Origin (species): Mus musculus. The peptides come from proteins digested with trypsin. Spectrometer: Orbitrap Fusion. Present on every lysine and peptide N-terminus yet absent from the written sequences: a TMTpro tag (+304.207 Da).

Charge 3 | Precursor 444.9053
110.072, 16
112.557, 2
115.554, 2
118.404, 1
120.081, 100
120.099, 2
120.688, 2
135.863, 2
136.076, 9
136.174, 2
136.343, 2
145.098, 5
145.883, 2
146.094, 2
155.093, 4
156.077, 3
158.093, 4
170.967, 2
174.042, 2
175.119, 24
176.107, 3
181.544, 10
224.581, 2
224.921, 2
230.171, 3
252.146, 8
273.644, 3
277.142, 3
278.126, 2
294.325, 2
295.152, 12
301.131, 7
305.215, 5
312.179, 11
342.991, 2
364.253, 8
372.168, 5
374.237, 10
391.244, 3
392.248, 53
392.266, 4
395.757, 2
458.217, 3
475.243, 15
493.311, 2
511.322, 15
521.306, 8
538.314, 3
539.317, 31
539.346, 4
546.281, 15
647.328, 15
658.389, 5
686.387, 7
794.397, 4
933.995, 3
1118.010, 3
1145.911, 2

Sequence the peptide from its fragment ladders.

Neutral precursor mass: 1331.694 Da, from m/z 444.9053 at charge 3+.

From the C-terminus, the y series, with water plus one proton (19.018) as its origin:
y1 175.119: +156.101 = R
y2 312.179: +137.060 = H
y3 475.243: +163.064 = Y
y4 546.281: +71.038 = A
y5 647.328: +101.047 = T
y6 794.397: +147.069 = F
From the final y ion to the full peptide (MH+): 538.30 = possibly A + Y, or F + S, or H + P, after taking off the terminal +304.21

The b-ion series, read from the N-terminus, with a start of 1.007 (one proton):
b1 392.248: +391.241 = S with the terminal +304.21
b2 539.317: +147.069 = F
b3 686.387: +147.070 = F

For the matched peptide, SFFTAYHR, the calculated mass is 1331.695 Da.

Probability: 99%
Interpreted peaks:
110.07,imm(H)
120.08,imm(F)
136.08,imm(Y)
158.09,y1-NH3
175.12,y1
273.64,y4++
295.15,y2-NH3
301.13,internal-YH
305.22,intact tag
312.18,y2
364.25,a1
372.17,internal-AYH
392.25,b1
458.22,y3-NH3
475.24,y3
511.32,a2
521.31,b2-H2O
539.32,b2
546.28,y4
647.33,y5
658.39,a3
686.39,b3
794.40,y6